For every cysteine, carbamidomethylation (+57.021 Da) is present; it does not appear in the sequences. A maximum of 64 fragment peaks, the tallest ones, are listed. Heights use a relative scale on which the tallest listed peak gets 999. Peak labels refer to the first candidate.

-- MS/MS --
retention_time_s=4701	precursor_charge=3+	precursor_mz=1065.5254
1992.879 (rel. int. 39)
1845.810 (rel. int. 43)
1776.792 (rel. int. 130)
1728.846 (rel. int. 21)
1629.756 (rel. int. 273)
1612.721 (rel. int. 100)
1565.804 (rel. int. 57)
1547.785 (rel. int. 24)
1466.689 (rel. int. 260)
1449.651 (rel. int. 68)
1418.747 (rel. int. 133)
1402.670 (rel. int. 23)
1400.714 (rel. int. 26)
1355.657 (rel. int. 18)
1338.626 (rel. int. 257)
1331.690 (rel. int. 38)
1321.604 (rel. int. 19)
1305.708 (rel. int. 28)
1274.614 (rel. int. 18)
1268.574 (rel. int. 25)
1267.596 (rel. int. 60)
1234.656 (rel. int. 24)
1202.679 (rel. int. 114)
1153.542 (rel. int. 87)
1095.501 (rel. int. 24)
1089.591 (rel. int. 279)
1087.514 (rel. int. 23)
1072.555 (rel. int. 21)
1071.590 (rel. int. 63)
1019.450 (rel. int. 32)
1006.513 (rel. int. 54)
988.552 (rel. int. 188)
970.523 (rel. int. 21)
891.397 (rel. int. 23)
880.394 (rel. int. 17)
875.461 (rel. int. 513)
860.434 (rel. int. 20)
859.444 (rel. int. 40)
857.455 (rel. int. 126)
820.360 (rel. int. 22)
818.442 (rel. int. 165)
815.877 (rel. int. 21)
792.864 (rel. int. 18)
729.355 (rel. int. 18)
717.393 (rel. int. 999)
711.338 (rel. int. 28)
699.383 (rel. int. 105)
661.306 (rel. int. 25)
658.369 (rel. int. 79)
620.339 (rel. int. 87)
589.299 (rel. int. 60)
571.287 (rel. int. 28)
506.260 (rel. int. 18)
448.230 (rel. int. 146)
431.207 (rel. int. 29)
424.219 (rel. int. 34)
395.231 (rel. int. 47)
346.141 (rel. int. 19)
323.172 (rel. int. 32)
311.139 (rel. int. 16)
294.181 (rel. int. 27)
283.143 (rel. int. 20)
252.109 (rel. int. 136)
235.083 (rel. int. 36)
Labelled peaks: 235.083 is b2-NH3 | 252.109 is b2 | 283.143 is int. YF-CO | 294.181 is y2 | 311.139 is int. YF | 323.172 is int. PPQ | 395.231 is y3 | 424.219 is int. TPPQ | 431.207 is b4-NH3 | 448.230 is b4 | 506.260 is y4-NH3 | 571.287 is int. PPQTF | 620.339 is y5 | 658.369 is b6 | 661.306 is b12-NH3++ | 699.383 is y6-H2O | 717.393 is y6 | 818.442 is y7 | 857.455 is y8-H2O | 859.444 is b8 | 875.461 is y8 | 880.394 is b15-NH3++ | 970.523 is y9-H2O | 988.552 is y9 | 1006.513 is b9 | 1071.590 is y10-H2O | 1072.555 is y10-NH3 | 1089.591 is y10 | 1095.501 is b19-NH3++ | 1153.542 is b10 | 1202.679 is y11 | 1267.596 is b11 | 1321.604 is b12-NH3 | 1338.626 is b12 | 1418.747 is y13 | 1449.651 is b13-NH3 | 1466.689 is b13 | 1565.804 is y14 | 1612.721 is b14-NH3 | 1629.756 is b14 | 1776.792 is b15 | 1992.879 is b17
Best candidate: NHPVPISNFM[Oxidation]NAQYFSEITLGTPPQTFK (secure, 99%)
Modified residues: oxidation on M10 | Theoretical neutral mass: 3193.5543 Da | Organism: Sordaria macrospora

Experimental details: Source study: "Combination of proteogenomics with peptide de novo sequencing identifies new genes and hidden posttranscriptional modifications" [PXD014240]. The sample material stems from Sordaria macrospora. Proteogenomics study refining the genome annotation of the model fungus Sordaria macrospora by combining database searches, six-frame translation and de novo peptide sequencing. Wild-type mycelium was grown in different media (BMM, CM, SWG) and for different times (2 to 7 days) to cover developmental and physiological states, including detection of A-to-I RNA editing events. Experimental condition: strain: R19027 (wild type); genotype: wild type; genome: PRJNA391581; material: mycelium; time: 7 days; medium: BMM liquid medium; method: trypsin digestion, pH 8. The proteins were cleaved with trypsin.